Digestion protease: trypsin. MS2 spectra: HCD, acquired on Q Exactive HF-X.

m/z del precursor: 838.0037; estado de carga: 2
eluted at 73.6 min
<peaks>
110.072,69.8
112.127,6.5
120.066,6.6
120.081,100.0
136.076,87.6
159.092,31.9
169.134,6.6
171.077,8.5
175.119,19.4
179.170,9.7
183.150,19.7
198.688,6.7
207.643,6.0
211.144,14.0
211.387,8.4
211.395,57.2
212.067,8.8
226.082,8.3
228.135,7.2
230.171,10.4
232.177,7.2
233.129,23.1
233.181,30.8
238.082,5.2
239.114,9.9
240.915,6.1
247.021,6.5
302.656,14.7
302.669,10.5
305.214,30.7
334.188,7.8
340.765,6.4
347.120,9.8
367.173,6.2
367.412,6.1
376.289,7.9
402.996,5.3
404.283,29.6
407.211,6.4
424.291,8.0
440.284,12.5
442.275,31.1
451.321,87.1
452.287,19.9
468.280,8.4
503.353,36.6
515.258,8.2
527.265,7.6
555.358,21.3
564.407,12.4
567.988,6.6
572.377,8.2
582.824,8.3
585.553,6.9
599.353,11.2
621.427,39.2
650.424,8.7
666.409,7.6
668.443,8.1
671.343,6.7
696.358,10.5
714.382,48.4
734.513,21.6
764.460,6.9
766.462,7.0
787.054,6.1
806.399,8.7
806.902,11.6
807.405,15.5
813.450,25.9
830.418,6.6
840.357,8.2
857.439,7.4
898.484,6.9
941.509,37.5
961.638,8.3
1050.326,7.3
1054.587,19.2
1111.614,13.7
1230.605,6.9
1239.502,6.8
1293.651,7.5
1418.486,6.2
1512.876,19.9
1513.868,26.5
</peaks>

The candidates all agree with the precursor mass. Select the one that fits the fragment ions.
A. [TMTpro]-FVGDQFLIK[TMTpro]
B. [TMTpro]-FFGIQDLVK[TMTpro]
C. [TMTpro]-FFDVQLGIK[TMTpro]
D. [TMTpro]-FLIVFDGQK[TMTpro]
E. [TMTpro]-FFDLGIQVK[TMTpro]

C - [TMTpro]-FFDVQLGIK[TMTpro]. Tally of matched b and y ions: 4 for A, 3 for B, 12 for C, 3 for D and 5 for E.

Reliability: 90%
Peak identities:
- immonium F, 120.081
- intact tag, 305.214
- a1, 424.291
- y1, 451.321
- b1, 452.287
- y2, 564.407
- b2, 599.353
- y3, 621.427
- b3, 714.382
- y4, 734.513
- b4, 813.450
- b5, 941.509
- y6, 961.638
- b6, 1054.587
- b7, 1111.614